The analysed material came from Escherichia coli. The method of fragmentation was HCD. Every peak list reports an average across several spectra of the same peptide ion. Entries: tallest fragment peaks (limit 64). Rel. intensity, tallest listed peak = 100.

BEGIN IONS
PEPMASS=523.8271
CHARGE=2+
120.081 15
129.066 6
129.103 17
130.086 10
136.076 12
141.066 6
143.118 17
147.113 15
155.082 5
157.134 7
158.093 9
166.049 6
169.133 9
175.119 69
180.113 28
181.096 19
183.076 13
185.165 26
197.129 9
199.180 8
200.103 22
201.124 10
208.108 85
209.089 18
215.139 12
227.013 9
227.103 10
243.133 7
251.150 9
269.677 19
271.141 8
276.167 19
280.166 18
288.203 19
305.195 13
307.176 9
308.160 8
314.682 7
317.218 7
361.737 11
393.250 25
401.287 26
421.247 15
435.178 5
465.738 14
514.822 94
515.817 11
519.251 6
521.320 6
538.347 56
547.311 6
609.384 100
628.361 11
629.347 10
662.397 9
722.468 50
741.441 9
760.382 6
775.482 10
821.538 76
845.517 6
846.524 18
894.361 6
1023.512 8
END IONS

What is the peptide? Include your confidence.
QPVIAHLIR
Probability: 99%

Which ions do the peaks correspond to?
158.093: y1-NH3, 169.133: int. PV-CO, 175.119: y1, 197.129: int. PV, 208.108: b2-H2O, 209.089: b2-NH3, 251.150: int. HL, 269.677: y4++, 288.203: y2, 305.195: y5++, 307.176: b3-H2O, 308.160: b3-NH3, 314.682: b6-H2O++, 361.737: y6++, 401.287: y3, 421.247: b4-NH3, 514.822: prec-H2O++, 521.320: y4-NH3, 538.347: y4, 609.384: y5, 628.361: b6-H2O, 629.347: b6-NH3, 722.468: y6, 741.441: b7-H2O, 821.538: y7

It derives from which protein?
Inner membrane protein YhjD (yhjD, P37642), residues 48 to 56.